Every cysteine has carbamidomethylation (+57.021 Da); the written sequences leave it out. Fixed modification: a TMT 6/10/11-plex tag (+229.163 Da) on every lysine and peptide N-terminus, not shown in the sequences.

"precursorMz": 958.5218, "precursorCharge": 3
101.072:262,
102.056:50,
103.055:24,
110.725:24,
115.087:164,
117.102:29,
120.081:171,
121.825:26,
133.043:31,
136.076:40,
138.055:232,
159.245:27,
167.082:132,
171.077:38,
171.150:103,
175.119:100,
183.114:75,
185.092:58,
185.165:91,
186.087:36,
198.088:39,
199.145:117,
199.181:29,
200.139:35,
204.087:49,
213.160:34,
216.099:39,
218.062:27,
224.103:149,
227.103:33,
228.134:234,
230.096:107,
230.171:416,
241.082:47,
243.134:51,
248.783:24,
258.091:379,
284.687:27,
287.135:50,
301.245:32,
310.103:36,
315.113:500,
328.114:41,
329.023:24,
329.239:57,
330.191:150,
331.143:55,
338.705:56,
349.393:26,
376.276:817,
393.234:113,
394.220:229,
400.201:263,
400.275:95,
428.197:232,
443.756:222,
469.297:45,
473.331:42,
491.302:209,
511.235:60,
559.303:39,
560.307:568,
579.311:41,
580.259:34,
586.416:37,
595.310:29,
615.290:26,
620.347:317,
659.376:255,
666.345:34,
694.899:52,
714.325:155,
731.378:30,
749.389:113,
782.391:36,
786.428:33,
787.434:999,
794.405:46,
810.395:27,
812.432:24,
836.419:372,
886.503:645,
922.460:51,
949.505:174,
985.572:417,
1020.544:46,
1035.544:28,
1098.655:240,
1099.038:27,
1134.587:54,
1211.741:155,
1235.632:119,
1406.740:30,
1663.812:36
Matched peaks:
| m/z | ion |
|---|---|
| 376.276 | y_1 +K |
| 491.302 | y_2 +D |
| 620.347 | y_3 +E |
| 749.389 | y_4 +E |
| 836.419 | y_5 +S |
| 949.505 | y_6 +L |
| 1020.544 | y_7 +A |
| 1134.587 | y_8 +N |
| 1235.632 | y_9 +T |
| 329.239 | b_1 +V |
| 400.275 | b_2 +A |
| 560.307 | b_3 +C |
| 659.376 | b_4 +V |
| 787.434 | b_5 +Q |
| 886.503 | b_6 +V |
| 985.572 | b_7 +V |
| 1098.655 | b_8 +I |
| 1211.741 | b_9 +I |
| 731.378 | y_4-H2O |
| 666.345 | y_10-NH3 2+ |
| 301.245 | a_1 |
| 171.150 | internal VV-CO |
| 185.165 | internal VI-CO |
| 186.087 | internal NA |
| 198.088 | internal TN-H2O |
| 199.145 | internal VV |
| 200.139 | internal VQ-CO |
| 213.160 | internal VI |
| 216.099 | internal TN |
| 218.062 | internal CG |
| 228.134 | internal VQ |
| 230.096 | internal PC-CO |
| 258.091 | internal PC |
| 287.135 | internal TNA |
| 315.113 | internal PCG |
| 331.143 | internal ACV |
| 428.197 | internal IPCG |
| 101.072 | imm Q |
| 102.056 | imm E |
| 133.043 | imm C(cam) |
| 230.171 | tag ion |
Proposed sequence: VACVQVVIIPCGITNALSEEDK
Confidence: almost certain
Close rivals: none
Molecular formula: C119[13C]8H215N29[15N]2O39S2
Share of listed intensity explained: 70%
Backbone bonds with an ion: 18 of 21
Source protein: Bifunctional glutamate/proline--tRNA ligase (EPRS1, P07814)
Protein positions: 1299-1320
Species: Homo sapiens
Residues the ladder does not order: P10-I13

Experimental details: Sample origin: Homo sapiens. The instrument in this experiment was Q Exactive.